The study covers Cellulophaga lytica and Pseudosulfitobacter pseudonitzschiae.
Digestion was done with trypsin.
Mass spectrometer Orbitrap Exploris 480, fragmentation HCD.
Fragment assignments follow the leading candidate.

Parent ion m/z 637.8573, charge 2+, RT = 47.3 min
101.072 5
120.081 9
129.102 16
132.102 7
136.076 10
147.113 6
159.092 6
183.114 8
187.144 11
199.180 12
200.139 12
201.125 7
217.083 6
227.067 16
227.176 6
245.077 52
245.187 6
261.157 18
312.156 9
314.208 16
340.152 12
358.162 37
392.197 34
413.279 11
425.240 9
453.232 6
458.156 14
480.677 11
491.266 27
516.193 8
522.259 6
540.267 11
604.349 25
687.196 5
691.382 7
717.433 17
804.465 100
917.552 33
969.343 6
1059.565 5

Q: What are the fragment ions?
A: 147.113 = y(1) | 261.157 = y(2) | 392.197 = y(3) | 491.266 = y(4) | 604.349 = y(5) | 717.433 = y(6) | 804.465 = y(7) | 917.552 = y(8) | 245.077 = b(2) | 358.162 = b(3) | 129.102 = y(1)-18 | 227.067 = b(2)-18 | 340.152 = b(3)-18 | 453.232 = b(4)-18 | 540.267 = b(5)-18 | 217.083 = a(2) | 183.114 = internal IS-18 | 199.180 = internal LI-28 | 201.125 = internal IS | 227.176 = internal LI | 314.208 = internal LIS | 413.279 = internal SLLV

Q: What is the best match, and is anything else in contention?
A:
1. EDLISLLVMNK | 0.99

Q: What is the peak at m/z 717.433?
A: The signal at m/z 717.433 is annotated y(6): the last 6 residues (LLVMNK), charge 1+.

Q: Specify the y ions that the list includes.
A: y1, y2, y3, y4, y5, y6, y7 and y8.